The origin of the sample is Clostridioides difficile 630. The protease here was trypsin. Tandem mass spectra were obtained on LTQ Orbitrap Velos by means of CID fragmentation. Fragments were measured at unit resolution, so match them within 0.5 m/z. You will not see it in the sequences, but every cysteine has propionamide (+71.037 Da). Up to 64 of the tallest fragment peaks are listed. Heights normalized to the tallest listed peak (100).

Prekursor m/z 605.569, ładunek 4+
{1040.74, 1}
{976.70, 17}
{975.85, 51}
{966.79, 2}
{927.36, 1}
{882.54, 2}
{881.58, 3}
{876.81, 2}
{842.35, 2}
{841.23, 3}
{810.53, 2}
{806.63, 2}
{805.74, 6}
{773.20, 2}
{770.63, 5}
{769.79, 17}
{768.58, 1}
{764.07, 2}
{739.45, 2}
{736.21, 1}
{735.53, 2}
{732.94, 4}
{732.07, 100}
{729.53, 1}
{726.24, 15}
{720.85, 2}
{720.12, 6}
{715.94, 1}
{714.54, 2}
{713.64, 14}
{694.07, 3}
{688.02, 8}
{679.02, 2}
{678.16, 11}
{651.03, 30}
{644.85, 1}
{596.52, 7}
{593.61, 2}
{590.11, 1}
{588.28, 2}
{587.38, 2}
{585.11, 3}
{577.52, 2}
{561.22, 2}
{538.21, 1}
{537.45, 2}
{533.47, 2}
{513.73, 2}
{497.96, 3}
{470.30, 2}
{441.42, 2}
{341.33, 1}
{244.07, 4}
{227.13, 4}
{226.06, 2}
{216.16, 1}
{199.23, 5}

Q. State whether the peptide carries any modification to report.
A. No, none.

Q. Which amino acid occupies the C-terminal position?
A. K (lysine).

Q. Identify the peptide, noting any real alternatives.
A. IINEPTAAALAYGMDKLDQEKK
Chance of being right: 0.99

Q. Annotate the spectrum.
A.
y20(3+) 732.07
y18(2+) 975.85
y18(3+) 651.03
y13(2+) or y21(3+) 769.79
y12(2+) 713.64
y11(2+) 678.16
y10(2+) 596.52
y14(2+) 805.74
a2 199.23
b2 227.13
y15(2+) 841.23
b9 881.58
b7 739.45
y14(3+) 537.45
b4 470.30
b9 isotope 882.54

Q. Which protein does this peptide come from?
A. Chaperone protein DnaK (dnaK, Q182E8), residues 144 to 165.

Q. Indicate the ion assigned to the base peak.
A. The m/z 732.07 peak is y20(3+), meaning the last 20 residues (NEPTAAALAYGMDKLDQEKK), charge 3+.

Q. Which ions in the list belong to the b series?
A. b2, b4, b7 and b9.

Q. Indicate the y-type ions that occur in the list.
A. y10, y11, y12, y14, y15, y18 and y20.